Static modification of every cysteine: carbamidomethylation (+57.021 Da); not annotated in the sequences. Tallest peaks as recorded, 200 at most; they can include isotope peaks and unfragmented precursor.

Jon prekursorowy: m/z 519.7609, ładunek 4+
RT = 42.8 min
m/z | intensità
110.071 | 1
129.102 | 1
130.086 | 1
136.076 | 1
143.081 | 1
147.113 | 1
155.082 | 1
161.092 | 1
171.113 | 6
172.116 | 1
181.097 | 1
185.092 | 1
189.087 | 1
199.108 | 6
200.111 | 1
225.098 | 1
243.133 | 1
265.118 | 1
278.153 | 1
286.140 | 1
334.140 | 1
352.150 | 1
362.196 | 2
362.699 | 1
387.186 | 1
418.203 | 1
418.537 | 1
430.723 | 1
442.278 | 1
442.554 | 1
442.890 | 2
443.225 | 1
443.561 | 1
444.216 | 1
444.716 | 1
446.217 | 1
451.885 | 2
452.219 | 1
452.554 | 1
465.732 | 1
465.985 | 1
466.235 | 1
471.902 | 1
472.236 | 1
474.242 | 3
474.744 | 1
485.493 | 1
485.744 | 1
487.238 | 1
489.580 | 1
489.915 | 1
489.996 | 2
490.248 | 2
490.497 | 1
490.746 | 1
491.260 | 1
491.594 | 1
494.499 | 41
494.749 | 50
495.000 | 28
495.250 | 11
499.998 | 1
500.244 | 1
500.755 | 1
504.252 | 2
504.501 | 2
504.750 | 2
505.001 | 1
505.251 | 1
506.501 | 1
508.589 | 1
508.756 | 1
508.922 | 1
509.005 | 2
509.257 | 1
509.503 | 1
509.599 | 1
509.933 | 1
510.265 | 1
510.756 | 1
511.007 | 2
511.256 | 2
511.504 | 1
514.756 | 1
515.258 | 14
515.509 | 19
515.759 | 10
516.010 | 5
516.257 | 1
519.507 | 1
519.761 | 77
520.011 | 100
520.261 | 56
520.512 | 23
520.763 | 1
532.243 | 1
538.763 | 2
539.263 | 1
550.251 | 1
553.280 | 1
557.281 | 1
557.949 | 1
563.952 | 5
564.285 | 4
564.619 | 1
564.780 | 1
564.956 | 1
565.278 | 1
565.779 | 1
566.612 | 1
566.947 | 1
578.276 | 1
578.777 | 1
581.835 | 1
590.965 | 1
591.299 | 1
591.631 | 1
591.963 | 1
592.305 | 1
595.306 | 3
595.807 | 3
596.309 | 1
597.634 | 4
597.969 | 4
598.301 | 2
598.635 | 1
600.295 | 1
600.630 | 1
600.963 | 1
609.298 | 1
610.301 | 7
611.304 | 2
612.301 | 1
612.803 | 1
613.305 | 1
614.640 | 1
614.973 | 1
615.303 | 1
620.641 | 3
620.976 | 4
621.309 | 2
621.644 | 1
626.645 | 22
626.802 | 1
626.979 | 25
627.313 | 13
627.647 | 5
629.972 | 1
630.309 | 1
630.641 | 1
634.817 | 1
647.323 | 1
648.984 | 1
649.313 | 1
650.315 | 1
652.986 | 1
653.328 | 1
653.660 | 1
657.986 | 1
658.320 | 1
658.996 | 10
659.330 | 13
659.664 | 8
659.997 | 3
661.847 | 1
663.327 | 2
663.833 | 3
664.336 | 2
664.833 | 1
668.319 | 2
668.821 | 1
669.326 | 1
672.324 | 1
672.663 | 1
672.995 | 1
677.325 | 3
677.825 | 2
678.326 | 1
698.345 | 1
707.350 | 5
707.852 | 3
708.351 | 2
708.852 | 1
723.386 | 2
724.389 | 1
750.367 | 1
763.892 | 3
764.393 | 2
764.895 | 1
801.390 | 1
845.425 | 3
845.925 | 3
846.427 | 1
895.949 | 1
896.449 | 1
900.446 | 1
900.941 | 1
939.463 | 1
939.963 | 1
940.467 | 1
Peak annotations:
| m/z | ion |
|---|---|
| 110.071 | Imm-H |
| 129.102 | y1-H2O |
| 130.086 | y1-NH3 |
| 136.076 | Imm-Y |
| 147.113 | y1 |
| 161.092 | internal ST-CO |
| 171.113 | a2 |
| 172.116 | a2 isotope |
| 181.097 | b2-H2O |
| 185.092 | internal PS |
| 189.087 | internal ST |
| 199.108 | b2 |
| 200.111 | b2 isotope |
| 225.098 | internal SH |
| 243.133 | internal LE |
| 265.118 | internal TY |
| 278.153 | y2 |
| 286.140 | b3 |
| 334.140 | internal STY-H2O |
| 352.150 | internal STY |
| 362.196 | y6 2+ |
| 362.699 | y6 2+ isotope |
| 387.186 | b4 |
| 430.723 | y7 2+ |
| 442.890 | y11 3+ |
| 443.225 | y11 3+ isotope |
| 443.561 | y11 3+ 2nd isotope |
| 444.216 | b8 2+ |
| 444.716 | b8 2+ isotope |
| 451.885 | b12 3+ |
| 452.219 | b12 3+ isotope |
| 452.554 | b12 3+ 2nd isotope |
| 465.732 | y8-NH3 2+ |
| 466.235 | y8-NH3 2+ isotope |
| 471.902 | y12 3+ |
| 472.236 | y12 3+ isotope |
| 474.242 | y8 2+ |
| 474.744 | y8 2+ isotope |
| 489.580 | b13 3+ |
| 489.915 | b13 3+ isotope |
| 494.499 | y17 4+ |
| 494.749 | y17 4+ isotope |
| 495.000 | y17 4+ 2nd isotope |
| 495.250 | y17 4+ 3rd isotope |
| 500.755 | b9 2+ |
| 508.589 | b14 3+ |
| 508.922 | b14 3+ isotope |
| 509.599 | y13 3+ |
| 509.933 | y13 3+ isotope |
| 510.265 | y13 3+ 2nd isotope |
| 515.258 | prec-H2O 4+ |
| 515.509 | prec-NH3 4+ |
| 515.759 | prec-NH3 4+ isotope |
| 516.010 | prec-NH3 4+ 2nd isotope |
| 516.257 | prec-NH3 4+ 3rd isotope |
| 519.761 | prec 4+ |
| 520.011 | prec 4+ isotope |
| 520.261 | prec 4+ 2nd isotope |
| 520.512 | prec 4+ 3rd isotope |
| 532.243 | b5-H2O |
| 538.763 | y9 2+ |
| 539.263 | y9 2+ isotope |
| 550.251 | b5 |
| 553.280 | y4 |
| 563.952 | y14 3+ |
| 564.285 | y14 3+ isotope |
| 564.619 | y14 3+ 2nd isotope |
| 564.956 | y14 3+ 3rd isotope |
| 565.278 | b10 2+ |
| 565.779 | b10 2+ isotope |
| 595.306 | y10 2+ |
| 595.807 | y10 2+ isotope |
| 596.309 | y10 2+ 2nd isotope |
| 597.634 | y15 3+ |
| 597.969 | y15 3+ isotope |
| 598.301 | y15 3+ 2nd isotope |
| 598.635 | y15 3+ 3rd isotope |
| 600.295 | b16 3+ |
| 600.630 | b16 3+ isotope |
| 600.963 | b16 3+ 2nd isotope |
| 610.301 | y5 |
| 611.304 | y5 isotope |
| 626.645 | y16 3+ |
| 626.979 | y16 3+ isotope |
| 627.313 | y16 3+ 2nd isotope |
| 627.647 | y16 3+ 3rd isotope |
| 658.996 | y17 3+ |
| 659.330 | y17 3+ isotope |
| 659.664 | y17 3+ 2nd isotope |
| 659.997 | y17 3+ 3rd isotope |
| 663.833 | y11 2+ |
| 664.336 | y11 2+ isotope |
| 664.833 | y11 2+ 2nd isotope |
| 668.319 | b12-H2O 2+ |
| 668.821 | b12-H2O 2+ isotope |
| 669.326 | b12-H2O 2+ 2nd isotope |
| 677.325 | b12 2+ |
| 677.825 | b12 2+ isotope |
| 678.326 | b12 2+ 2nd isotope |
| 698.345 | y12-H2O 2+ |
| 707.350 | y12 2+ |
| 707.852 | y12 2+ isotope |
| 708.351 | y12 2+ 2nd isotope |
| 708.852 | y12 2+ 3rd isotope |
| 723.386 | y6 |
| 724.389 | y6 isotope |
| 750.367 | b7 |
| 763.892 | y13 2+ |
| 764.393 | y13 2+ isotope |
| 764.895 | y13 2+ 2nd isotope |
| 845.425 | y14 2+ |
| 845.925 | y14 2+ isotope |
| 846.427 | y14 2+ 2nd isotope |
| 895.949 | y15 2+ |
| 896.449 | y15 2+ isotope |
| 939.463 | y16 2+ |
| 939.963 | y16 2+ isotope |
| 940.467 | y16 2+ 2nd isotope |
Peptide: TPSTYISHLESHLGFQMK (99%)
Mods: none; Formula: C93H142N24O28S; Monoisotopic mass: 2075.0146 Da; Explained intensity: 91%; Observed mass: 2075.014 Da; Residues whose order the peaks leave open: F15-Q16

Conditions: Recorded for this sample: run type: standard. Frag. method: HCD. Sample: chemically synthesised peptides.